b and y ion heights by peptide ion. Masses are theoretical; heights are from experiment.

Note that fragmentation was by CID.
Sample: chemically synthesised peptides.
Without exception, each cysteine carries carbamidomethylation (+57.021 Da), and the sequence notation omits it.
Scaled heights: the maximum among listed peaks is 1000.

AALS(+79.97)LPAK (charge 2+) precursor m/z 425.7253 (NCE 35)
143.081[240] = b2+;147.113[40] = y1+;214.647[10] = y4++
218.150[20] = y2+;256.166[90] = b3+;298.146[40] = y5++
315.203[280] = y3+;354.688[830] = y6++;390.207[270] = y7++
536.248[70] = b5+;595.285[380] = y5+;704.338[30] = b7+
708.369[1000] = y6+;779.406[40] = y7+

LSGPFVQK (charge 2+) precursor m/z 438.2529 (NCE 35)
147.113[50] = y1+;201.123[340] = b2+;258.145[40] = b3+
275.171[40] = y2+;309.684[20] = y5++;338.195[240] = y6++
374.240[40] = y3+;381.711[60] = y7++;502.266[10] = b5+
521.308[20] = y4+;601.334[40] = b6+;618.361[120] = y5+
675.382[1000] = y6+;729.393[80] = b7+;762.414[310] = y7+

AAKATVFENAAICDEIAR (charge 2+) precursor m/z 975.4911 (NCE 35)
342.214[60] = b4+;359.240[40] = y3+;443.261[60] = b5+
488.283[180] = y4+;542.330[230] = b6+;566.774[20] = y10++
594.325[20] = b12++;603.310[90] = y5+;689.398[130] = b7+
754.364[40] = y13++;763.340[620] = y6+;804.888[10] = y14++
818.441[150] = b8+;840.406[20] = y15++;852.917[20] = b16++
876.424[420] = y7+;888.435[20] = b17++;904.454[320] = y16++
932.484[150] = b9+;939.973[70] = y17++;947.461[550] = y8+
1003.521[110] = b10+;1018.499[310] = y9+;1074.558[180] = b11+
1132.542[470] = y10+;1187.642[320] = b12+;1261.584[490] = y11+
1347.673[50] = b13+;1408.653[1000] = y12+;1462.699[130] = b14+
1507.721[270] = y13+;1591.742[60] = b15+;1608.769[300] = y14+
1679.806[150] = y15+;1704.826[40] = b16+;1775.863[50] = b17+

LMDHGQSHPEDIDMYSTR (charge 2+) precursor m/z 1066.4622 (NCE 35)
497.218[20] = b4+;526.262[20] = y4+;554.239[20] = b5+
657.302[370] = y5+;682.298[80] = b6+;769.330[70] = b7+
772.329[90] = y6+;789.846[10] = y13++;803.835[20] = b14++
818.357[100] = y14++;885.413[280] = y7+;886.886[1000] = y15++
906.389[310] = b8+;944.400[120] = y16++;1000.440[90] = y8+
1009.920[30] = y17++;1129.483[20] = y9+;1132.484[50] = b10+
1226.536[830] = y10+;1247.511[180] = b11+;1360.595[60] = b12+
1363.595[160] = y11+;1450.627[150] = y12+;1475.622[210] = b13+
1578.685[20] = y13+;1606.662[30] = b14+;1635.707[70] = y14+
1769.726[30] = b15+

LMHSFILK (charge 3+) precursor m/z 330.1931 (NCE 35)
147.113[40] = y1+;191.599[10] = b3++;235.115[40] = b4++
245.132[10] = b2+;260.197[110] = y2+;260.678[20] = y4++
304.194[60] = y5++;308.649[30] = b5++;365.191[20] = b6++
373.281[300] = y3+;382.191[50] = b3+;421.733[10] = b7++
438.244[1000] = y7++;520.349[20] = y4+;607.381[40] = y5+
616.291[30] = b5+

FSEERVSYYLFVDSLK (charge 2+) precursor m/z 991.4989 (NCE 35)
347.229[400] = y3+;462.256[120] = y4+;561.324[200] = y5+
637.806[160] = b10++;649.294[280] = b5+;667.356[40] = y11++
708.393[200] = y6+;711.340[120] = b11++;745.406[360] = y12++
748.362[160] = b6+;760.875[200] = b12++;809.927[1000] = y13++
818.388[240] = b13++;821.477[240] = y7+;835.394[320] = b7+
861.904[280] = b14++;874.449[280] = y14++;917.965[480] = y15++
918.446[200] = b15++;984.540[120] = y8+;998.458[160] = b8+
1147.603[120] = y9+;1161.521[440] = b9+;1234.635[200] = y10+
1274.605[800] = b10+;1333.704[120] = y11+;1421.674[440] = b11+
1520.742[400] = b12+;1635.769[800] = b13+;1722.801[120] = b14+
1835.885[280] = b15+

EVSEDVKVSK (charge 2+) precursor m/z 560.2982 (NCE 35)
229.118[135] = b2+;234.145[202] = y2+;316.150[22] = b3+
333.213[202] = y3+;338.205[22] = y6++;394.195[22] = b7++
402.727[56] = y7++;443.729[34] = b8++;445.193[45] = b4+
446.243[933] = y8++;461.308[225] = y4+;487.245[34] = b9++
495.777[360] = y9++;659.288[101] = b6+;675.404[315] = y6+
787.383[45] = b7+;804.446[157] = y7+;886.452[101] = b8+
891.478[1000] = y8+;973.484[225] = b9+;990.547[663] = y9+

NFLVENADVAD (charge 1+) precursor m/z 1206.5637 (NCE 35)
375.203[20] = b3+;474.271[30] = b4+;603.314[30] = b5+
604.257[30] = y6+;717.357[40] = b6+;733.300[70] = y7+
788.394[140] = b7+;832.368[40] = y8+;903.421[250] = b8+
945.452[50] = y9+;1002.489[1000] = b9+;1073.526[680] = b10+
1092.521[20] = y10+

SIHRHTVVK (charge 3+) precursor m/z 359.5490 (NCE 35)
147.113[100] = y1+;173.128[410] = y3++;201.123[100] = b2+
246.181[60] = y2+;247.645[40] = b4++;292.182[30] = y5++
316.175[190] = b5++;338.182[80] = b3+;345.250[140] = y3+
366.699[20] = b6++;370.232[120] = y6++;416.233[250] = b7++
438.762[1000] = y7++;446.297[70] = y4+;465.767[510] = b8++
494.283[40] = b4+;495.304[30] = y8++;583.356[30] = y5+
631.342[40] = b5+

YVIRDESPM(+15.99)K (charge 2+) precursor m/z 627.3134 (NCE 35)
263.139[80] = b2+;294.148[60] = y2+;391.201[300] = y3+
432.217[10] = b7++;439.705[10] = y7++;478.233[520] = y4+
480.743[80] = b8++;496.247[90] = y8++;532.324[90] = b4+
545.782[60] = y9++;554.261[90] = b9++;607.276[290] = y5+
647.351[780] = b5+;722.303[70] = y6+;776.394[1000] = b6+
863.426[940] = b7+;878.404[70] = y7+;960.479[30] = b8+
991.488[150] = y8+;1090.556[20] = y9+;1107.514[360] = b9+